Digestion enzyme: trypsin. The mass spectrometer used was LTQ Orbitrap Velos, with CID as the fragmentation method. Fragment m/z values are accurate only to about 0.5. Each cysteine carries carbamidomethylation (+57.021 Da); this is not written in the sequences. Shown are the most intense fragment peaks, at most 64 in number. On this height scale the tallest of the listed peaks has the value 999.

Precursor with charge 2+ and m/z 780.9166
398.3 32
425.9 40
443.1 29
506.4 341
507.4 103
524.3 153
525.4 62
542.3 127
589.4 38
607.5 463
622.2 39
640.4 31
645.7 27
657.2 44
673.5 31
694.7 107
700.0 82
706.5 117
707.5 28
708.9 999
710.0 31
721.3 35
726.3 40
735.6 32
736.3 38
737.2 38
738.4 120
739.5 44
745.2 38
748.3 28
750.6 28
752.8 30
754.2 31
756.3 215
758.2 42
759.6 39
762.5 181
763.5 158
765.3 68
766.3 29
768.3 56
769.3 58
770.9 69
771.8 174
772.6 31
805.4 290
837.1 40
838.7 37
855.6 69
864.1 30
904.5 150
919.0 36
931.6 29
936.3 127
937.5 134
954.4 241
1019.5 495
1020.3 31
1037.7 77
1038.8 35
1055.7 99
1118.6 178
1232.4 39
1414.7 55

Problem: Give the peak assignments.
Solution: 443.1 b5+ | 506.4 y4+ | 507.4 y4+ isotope | 524.3 b6-H2O+ | 542.3 b6+ | 589.4 y5-H2O+ | 607.5 y5+ | 640.4 b7-NH3+ | 657.2 b7+ | 700.0 y13-H2O++ | 706.5 y6+ | 707.5 y6+ isotope | 708.9 y13++ | 738.4 b8-H2O+ | 756.3 b8+ | 771.8 prec-H2O++ | 805.4 y7+ | 855.6 b9+ | 904.5 y8+ | 937.5 b10-NH3+ | 954.4 b10+ | 1019.5 y9+ | 1020.3 y9+ isotope | 1037.7 b11-H2O+ | 1038.8 b11-H2O+ isotope | 1055.7 b11+ | 1118.6 y10+ | 1414.7 b14+

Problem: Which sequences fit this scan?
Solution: GSPSNVDVVVTPYVK
Probability: 99%
Other contenders: none

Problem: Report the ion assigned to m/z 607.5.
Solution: The annotation at m/z 607.5 is y5+, which stands for the last 5 residues (TPYVK), charge 1+.

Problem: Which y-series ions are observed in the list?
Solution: y4, y5, y6, y7, y8, y9, y10 and y13.

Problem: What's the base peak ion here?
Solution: Peak m/z 708.9 -> y13++: the last 13 residues (PSNVDVVVTPYVK), charge 2+.